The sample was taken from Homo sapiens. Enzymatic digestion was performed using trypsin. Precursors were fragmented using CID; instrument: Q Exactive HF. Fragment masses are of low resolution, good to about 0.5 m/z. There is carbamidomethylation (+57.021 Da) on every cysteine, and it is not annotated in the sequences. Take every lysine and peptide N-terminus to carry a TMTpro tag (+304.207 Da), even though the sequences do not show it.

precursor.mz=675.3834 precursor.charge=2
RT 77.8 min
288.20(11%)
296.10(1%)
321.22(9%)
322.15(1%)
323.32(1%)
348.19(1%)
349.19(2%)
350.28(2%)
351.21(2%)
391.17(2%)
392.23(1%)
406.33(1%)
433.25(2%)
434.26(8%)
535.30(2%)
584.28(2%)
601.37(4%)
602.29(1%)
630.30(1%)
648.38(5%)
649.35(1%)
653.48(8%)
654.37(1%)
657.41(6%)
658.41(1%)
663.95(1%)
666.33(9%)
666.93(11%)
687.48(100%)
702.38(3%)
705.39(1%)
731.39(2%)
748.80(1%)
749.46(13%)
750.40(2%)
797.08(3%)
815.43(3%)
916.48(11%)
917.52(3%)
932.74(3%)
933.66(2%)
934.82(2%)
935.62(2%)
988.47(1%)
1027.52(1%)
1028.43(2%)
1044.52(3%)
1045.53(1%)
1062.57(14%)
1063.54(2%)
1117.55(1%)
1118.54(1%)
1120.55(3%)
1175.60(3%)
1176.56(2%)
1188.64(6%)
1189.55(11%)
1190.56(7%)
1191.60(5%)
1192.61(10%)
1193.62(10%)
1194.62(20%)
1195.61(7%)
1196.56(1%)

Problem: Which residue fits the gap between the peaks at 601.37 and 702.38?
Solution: Subtraction gives 101.01, which matches the residue mass of threonine (T) (101.05).

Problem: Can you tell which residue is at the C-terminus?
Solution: It is arginine (R).

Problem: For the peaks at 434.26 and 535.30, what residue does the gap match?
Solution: Gap of 101.04 observed, consistent with residue mass 101.05 for threonine (T).

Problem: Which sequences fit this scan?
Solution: ETLTPSELR
Conf.: near certain, 99%

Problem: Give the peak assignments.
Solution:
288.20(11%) [y2]
296.10(1%) [?]
321.22(9%) [?]
322.15(1%) [?]
323.32(1%) [?]
348.19(1%) [?]
349.19(2%) [?]
350.28(2%) [?]
351.21(2%) [?]
391.17(2%) [?]
392.23(1%) [?]
406.33(1%) [?]
433.25(2%) [?]
434.26(8%) [b1]
535.30(2%) [b2]
584.28(2%) [y5-NH3]
601.37(4%) [y5]
602.29(1%) [y5 M+1]
630.30(1%) [?]
648.38(5%) [b3]
649.35(1%) [b3 M+1]
653.48(8%) [?]
654.37(1%) [?]
657.41(6%) [?]
658.41(1%) [?]
663.95(1%) [?]
666.33(9%) [precursor-H2O^2]
666.93(11%) [?]
687.48(100%) [?]
702.38(3%) [y6]
705.39(1%) [?]
731.39(2%) [b4-H2O]
748.80(1%) [?]
749.46(13%) [b4]
750.40(2%) [b4 M+1]
797.08(3%) [?]
815.43(3%) [y7]
916.48(11%) [y8]
917.52(3%) [y8 M+1]
932.74(3%) [?]
933.66(2%) [?]
934.82(2%) [?]
935.62(2%) [?]
988.47(1%) [?]
1027.52(1%) [?]
1028.43(2%) [?]
1044.52(3%) [b7-H2O]
1045.53(1%) [b7-H2O M+1]
1062.57(14%) [b7]
1063.54(2%) [b7 M+1]
1117.55(1%) [?]
1118.54(1%) [?]
1120.55(3%) [?]
1175.60(3%) [b8]
1176.56(2%) [b8 M+1]
1188.64(6%) [?]
1189.55(11%) [?]
1190.56(7%) [?]
1191.60(5%) [?]
1192.61(10%) [?]
1193.62(10%) [?]
1194.62(20%) [?]
1195.61(7%) [?]
1196.56(1%) [?]

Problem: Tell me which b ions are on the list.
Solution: b1, b2, b3, b4, b7 and b8.

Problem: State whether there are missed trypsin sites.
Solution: No.